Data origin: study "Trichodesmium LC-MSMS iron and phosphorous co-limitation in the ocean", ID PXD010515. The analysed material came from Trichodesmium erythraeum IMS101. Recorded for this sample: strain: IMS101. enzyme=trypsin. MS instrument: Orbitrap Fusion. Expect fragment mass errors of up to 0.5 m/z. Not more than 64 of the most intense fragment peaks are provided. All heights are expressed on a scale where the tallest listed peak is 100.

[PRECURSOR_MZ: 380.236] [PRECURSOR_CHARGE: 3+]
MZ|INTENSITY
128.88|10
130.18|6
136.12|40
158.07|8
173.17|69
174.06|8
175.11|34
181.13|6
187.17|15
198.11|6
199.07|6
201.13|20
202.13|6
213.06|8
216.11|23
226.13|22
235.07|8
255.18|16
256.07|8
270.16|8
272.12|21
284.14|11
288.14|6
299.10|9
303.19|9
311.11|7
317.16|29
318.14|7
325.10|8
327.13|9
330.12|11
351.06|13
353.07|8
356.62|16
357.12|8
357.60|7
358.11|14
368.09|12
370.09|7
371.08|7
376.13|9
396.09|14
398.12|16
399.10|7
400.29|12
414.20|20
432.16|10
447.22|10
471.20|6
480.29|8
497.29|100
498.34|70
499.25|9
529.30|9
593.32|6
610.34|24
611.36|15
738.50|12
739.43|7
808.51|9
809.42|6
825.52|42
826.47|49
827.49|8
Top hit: LSISQIPKPR (99%)
Explained intensity: 38%
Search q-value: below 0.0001
Taxon: Trichodesmium erythraeum
Marked peaks: 175.11 [y1] | 272.12 [y2] | 400.29 [y3] | 497.29 [y4] | 610.34 [y5] | 738.50 [y6] | 825.52 [y7] | 201.13 [b2] | 529.30 [b5] | 158.07 [y1-NH3] | 255.18 [y2-NH3] | 480.29 [y4-NH3] | 808.51 [y7-NH3] | 173.17 [a2]